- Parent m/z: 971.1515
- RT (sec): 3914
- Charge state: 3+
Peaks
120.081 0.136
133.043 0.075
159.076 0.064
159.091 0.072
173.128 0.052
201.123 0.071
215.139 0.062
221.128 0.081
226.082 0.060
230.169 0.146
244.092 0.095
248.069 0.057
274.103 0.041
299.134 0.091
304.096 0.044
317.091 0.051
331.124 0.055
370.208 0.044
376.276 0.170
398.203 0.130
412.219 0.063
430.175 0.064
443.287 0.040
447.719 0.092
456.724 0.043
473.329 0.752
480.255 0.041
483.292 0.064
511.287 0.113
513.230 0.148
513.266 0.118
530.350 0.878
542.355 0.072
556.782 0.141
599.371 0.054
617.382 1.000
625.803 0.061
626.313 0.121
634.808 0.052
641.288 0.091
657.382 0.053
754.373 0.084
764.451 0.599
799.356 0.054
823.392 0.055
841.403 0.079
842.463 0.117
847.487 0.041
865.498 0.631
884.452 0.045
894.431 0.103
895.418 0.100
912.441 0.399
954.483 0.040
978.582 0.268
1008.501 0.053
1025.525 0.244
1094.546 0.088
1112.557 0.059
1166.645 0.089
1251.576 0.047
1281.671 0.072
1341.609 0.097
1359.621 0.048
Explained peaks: 376.276 y1 +K[+229.1629], 473.329 y2 +P, 530.350 y3 +G, 617.382 y4 +S, 764.451 y5 +F, 865.498 y6 +T, 978.582 y7 +L, 1166.645 y9 +GM, 1281.671 y10 +D, 412.219 b4, 511.287 b5 +V, 626.313 b6 +D, 754.373 b7 +Q, 841.403 b8 +S, 912.441 b9 +A, 1025.525 b10 +L, 1112.557 b11 +S, 1359.621 b13 +C[+57.0215]S, 599.371 y4-H2O, 847.487 y6-H2O, 823.392 b8-H2O, 894.431 b9-H2O, 895.418 b9-NH3, 1008.501 b10-NH3, 1094.546 b11-H2O, 1341.609 b13-H2O, 483.292 a5, 884.452 a9, 159.076 internal-SA, 173.128 internal-LS-CO, 201.123 internal-LS, 215.139 internal-LT, 244.092 internal-DQ, 248.069 internal-SC[+57.0215], 274.103 internal-SAD, 299.134 internal-PSN, 304.096 internal-DGM, 331.124 internal-DQS, 398.203 internal-PSNV, 513.230 internal-PSNVD, 641.288 internal-PSNVDQ, 120.081 imm(F), 133.043 imm(C(cam)), 230.169 whole tag
Interpretation: LPSNVDQSALSC[+57.0215]SLSADGMLTFSGPK[+229.1629] (0.98)
PTMs: carbamidomethylation on C12 and a TMT 6/10/11-plex tag on K26 | Calculated monoisotopic mass: 2910.4306 Da | Precursor mass error: +0.7 ppm | Share of listed intensity explained: 85% | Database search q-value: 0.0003

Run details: Species: Mus musculus. The sample: strain: C57BL/6N; sex: male and female mixed in TMT set. The protease used was trypsin. Instrument used: Orbitrap Exploris 240. Fragmentation used: HCD.